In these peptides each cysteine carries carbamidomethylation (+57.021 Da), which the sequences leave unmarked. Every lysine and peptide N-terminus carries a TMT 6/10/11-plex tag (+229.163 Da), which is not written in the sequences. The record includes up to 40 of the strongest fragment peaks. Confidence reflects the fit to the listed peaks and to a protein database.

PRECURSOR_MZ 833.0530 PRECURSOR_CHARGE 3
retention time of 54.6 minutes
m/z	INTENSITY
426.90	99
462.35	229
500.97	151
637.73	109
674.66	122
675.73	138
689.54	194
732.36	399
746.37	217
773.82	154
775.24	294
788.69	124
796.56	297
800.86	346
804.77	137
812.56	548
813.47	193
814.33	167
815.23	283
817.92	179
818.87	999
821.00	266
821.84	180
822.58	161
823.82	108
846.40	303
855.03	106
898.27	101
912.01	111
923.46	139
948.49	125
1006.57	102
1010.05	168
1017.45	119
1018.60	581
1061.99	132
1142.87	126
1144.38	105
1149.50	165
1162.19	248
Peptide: HYSSSR(+0.98)SGGGGGGGGCGGGGGVSSLR [40%] or another sequence or form [60%]
What each peak is: 462.35 = y4, 732.36 = y8, 846.40 = y10 +GG, 1006.57 = y11 +C, 674.66 = y17^2, 948.49 = b6, 1149.50 = b9 +SGG, 689.54 = b13^2, 746.37 = b15^2 +GG, 855.03 = b17^2 +CG, 912.01 = b19^2 +GG, 1018.60 = b22^2 +GGV, 1061.99 = b23^2 +S, 1162.19 = b25^2 +SL, 1017.45 = b7-H2O, 775.24 = y20^2 or b25^3

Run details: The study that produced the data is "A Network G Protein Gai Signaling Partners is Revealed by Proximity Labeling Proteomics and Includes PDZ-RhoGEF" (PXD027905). The sample was prepared from Homo sapiens. Peptides were produced with trypsin as the protease. The measurements used Orbitrap Fusion as the mass spectrometer and CID for fragmentation. Fragment masses are of low resolution, good to about 0.5 m/z.